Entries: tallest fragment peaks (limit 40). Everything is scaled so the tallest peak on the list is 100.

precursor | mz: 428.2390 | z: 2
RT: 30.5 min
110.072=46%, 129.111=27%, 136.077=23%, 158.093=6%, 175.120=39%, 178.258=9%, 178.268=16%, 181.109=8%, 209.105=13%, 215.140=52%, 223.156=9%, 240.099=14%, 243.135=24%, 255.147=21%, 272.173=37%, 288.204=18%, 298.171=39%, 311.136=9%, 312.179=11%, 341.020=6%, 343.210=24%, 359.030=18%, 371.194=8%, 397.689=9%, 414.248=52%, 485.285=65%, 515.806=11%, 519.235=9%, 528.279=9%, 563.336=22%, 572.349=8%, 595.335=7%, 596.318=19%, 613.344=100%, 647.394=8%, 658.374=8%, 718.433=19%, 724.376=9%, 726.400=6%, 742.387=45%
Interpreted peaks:
y_1 +R	175.120
y_2 +P	272.173
y_3 +A	343.210
y_4 +A	414.248
y_5 +A	485.285
y_6 +Q	613.344
y_7 +E	742.387
b_2 +IE	243.135
b_3 +Q	371.194
y_1-17	158.093
y_2-17	255.147
y_6-17	596.318
y_7-18	724.376
a_2	215.140
Sequence: IEQAAAPR
Confidence in the match: firm
PTMs: none
Calculated mass: 854.4610 Da
Precursor error: +2.8 ppm
Explained intensity: 57%

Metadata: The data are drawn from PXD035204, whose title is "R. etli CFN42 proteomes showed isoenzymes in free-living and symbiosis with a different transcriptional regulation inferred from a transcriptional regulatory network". Taxonomy: Rhizobium etli CFN 42. Sample details: strain: CFN42; material: bacteroids from root nodules; setting: symbiosis with Phaseolus vulgaris; time: 18 days post-inoculation. The digestion used trypsin. Data were collected with HCD fragmentation on LTQ.